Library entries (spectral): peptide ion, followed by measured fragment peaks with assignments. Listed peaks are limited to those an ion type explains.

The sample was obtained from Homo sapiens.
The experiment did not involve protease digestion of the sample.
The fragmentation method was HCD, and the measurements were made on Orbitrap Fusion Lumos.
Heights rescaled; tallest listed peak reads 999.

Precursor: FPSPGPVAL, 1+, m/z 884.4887
120.0804 39 imm. F
155.0814 55 int PG
169.1336 94 int PV-28
185.0916 37 int PS
197.1284 97 int PV
217.1333 98 a2
245.1282 56 b2
252.1336 32 int PGP
254.1494 35 int GPV
268.1653 64 int PVA
325.1878 56 int GPVA
332.1605 40 b3
339.1656 31 int PSPG
351.2025 295 int PGPV
399.2599 231 y4
422.2397 340 int PGPVA
429.2116 28 b4
456.2802 76 y5
468.2257 24 b5-18
486.2350 57 b5
535.2864 31 int PSPGPV
553.3344 999 y6
622.3542 34 y7-18
640.3677 122 y7
654.3606 76 a7
682.3567 83 b7
725.3990 41 a8
737.4214 82 y8
753.3924 109 b8
866.4767 27 p-18
Match confidence: high

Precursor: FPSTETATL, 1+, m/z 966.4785
120.0808 479 imm. F
217.1335 999 a2
233.1496 280 y2
245.1285 688 b2
268.1291 745 int PST-18
286.1400 379 int PST
332.1613 282 b3
387.2241 214 y4-18
433.2085 228 b4
516.2318 396 int PSTET
534.2567 587 a5
544.2390 519 b5-18
562.2516 925 b5
587.2677 456 int PSTETA
635.3067 163 a6
645.2881 791 b6-18
663.3000 338 b6
706.3400 491 a7
716.3234 367 b7-18
734.3345 446 b7
801.3975 180 y8-18
817.3712 477 b8-18
819.4103 240 y8
835.3839 202 b8
948.4689 434 p-18
Match confidence: high

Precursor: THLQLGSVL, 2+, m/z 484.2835
110.0710 82 imm. H
114.0912 67 y1-18
132.1020 691 y1
159.1126 70 int SV-28
187.1075 43 int SV
231.1700 118 y2
239.1140 174 b2
352.1983 263 b3
360.1959 94 b7-18(2+)
480.2561 388 b4
593.3400 338 b5
632.3540 48 b6-18
650.3616 215 b6
709.3971 102 a7
719.3835 999 b7-18
737.3935 615 b7
808.4650 114 a8
818.4508 285 b8-18
836.4622 142 b8
Match confidence: high

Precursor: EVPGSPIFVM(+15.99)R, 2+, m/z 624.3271
120.0807 161 imm. F
127.0866 63 int PG-28
155.0815 200 int PG
167.0817 45 int SP-18
185.0922 55 int SP
201.1235 428 a2
211.1078 45 b2-18
229.1180 52 b2
242.1134 461 int PGS
389.7177 188 y6(2+)
421.2247 57 y3
424.2280 226 y7-18(2+)
433.2354 101 y7(2+)
478.2705 225 y9-64(2+)
501.2662 165 y9-18(2+)
504.2903 60 y4-64
510.2708 999 y9(2+)
568.2907 265 y4
681.3778 86 y5
714.4321 262 y6-64
778.4272 594 y6
858.4829 128 y8-64
865.4654 191 y7
922.4788 276 y8
955.5344 343 y9-64
1019.5323 442 y9
Match confidence: high

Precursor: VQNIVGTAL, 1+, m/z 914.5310
200.1392 187 a2
228.1341 792 b2
243.1083 162 int QN
258.1451 30 int VGT
327.2019 222 int NIV
329.1818 63 int VGTA
342.1769 999 b3
343.1974 64 y4-18
356.1926 246 int QNI
384.2225 28 int NIVG
427.2659 360 a4
437.2497 32 b4-18
438.2349 140 b4-17
442.2663 70 y5-18
455.2608 537 b4
460.2772 73 y5
526.3366 46 a5
537.3027 78 b5-17
554.3318 63 b5
594.3235 39 b6-17
712.4001 38 b7
765.4261 37 b8-18
766.4108 33 b8-17
783.4361 40 b8
Match confidence: high